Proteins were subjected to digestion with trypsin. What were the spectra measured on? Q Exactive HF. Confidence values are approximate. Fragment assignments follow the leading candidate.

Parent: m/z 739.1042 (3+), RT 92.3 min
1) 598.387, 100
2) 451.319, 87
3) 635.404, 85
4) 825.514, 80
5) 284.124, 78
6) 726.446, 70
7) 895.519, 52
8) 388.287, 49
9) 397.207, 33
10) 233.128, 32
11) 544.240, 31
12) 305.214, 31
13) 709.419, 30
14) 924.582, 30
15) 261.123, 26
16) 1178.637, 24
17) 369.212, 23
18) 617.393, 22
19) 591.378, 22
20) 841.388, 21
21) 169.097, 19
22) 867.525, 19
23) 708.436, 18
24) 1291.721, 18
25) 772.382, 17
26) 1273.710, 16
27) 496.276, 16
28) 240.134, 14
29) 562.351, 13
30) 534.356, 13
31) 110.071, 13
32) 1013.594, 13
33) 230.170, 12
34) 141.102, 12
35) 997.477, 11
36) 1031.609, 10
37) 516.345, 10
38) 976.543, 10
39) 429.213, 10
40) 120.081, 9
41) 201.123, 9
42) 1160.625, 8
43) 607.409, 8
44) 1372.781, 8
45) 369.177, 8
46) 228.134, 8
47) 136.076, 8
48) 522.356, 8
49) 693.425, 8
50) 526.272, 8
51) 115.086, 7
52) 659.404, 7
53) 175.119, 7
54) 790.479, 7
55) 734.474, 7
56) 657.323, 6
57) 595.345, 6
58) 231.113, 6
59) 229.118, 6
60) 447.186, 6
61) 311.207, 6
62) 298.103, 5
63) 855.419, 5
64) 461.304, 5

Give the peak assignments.
451.319 → y1
598.387 → y2
726.446 → y3
825.514 → y4
924.582 → y5
635.404 → b3
895.519 → b5
1178.637 → b8
1291.721 → b9
708.436 → y3-H2O
709.419 → y3-NH3
617.393 → b3-H2O
1160.625 → b8-H2O
1273.710 → b9-H2O
1372.781 → b10-H2O
607.409 → a3
867.525 → a5
141.102 → int(PA-CO)
169.097 → int(PA)
201.123 → int(DI-CO)
228.134 → int(VQ)
229.118 → int(DI)
233.128 → int(PY-CO)
261.123 → int(PY)
284.124 → int(PAD)
397.207 → int(PADI)
429.213 → int(PYPA)
447.186 → int(YPAD)
496.276 → int(PADIV)
516.345 → int(TK[+304.2071]-H2O)
534.356 → int(TK[+304.2071])
544.240 → int(PYPAD)
595.345 → int(PADIVV)
657.323 → int(PYPADI)
693.425 → int(K[+304.2071]PY)
790.479 → int(K[+304.2071]PYP)
120.081 → imm(F)
136.076 → imm(Y)
305.214 → intact tag

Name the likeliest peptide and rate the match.
TTK[+304.2071]PYPADIVVQFK[+304.2071]
Chance of being right: 0.90
Alternatives: TK[+304.2071]TPYPADIVVQFK[+304.2071] (confidence 0.10)
Two adjacent residues could be the other way round.

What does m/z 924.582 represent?
The identity of the m/z 924.582 peak is y5: the last 5 residues (VVQFK), charge 1+.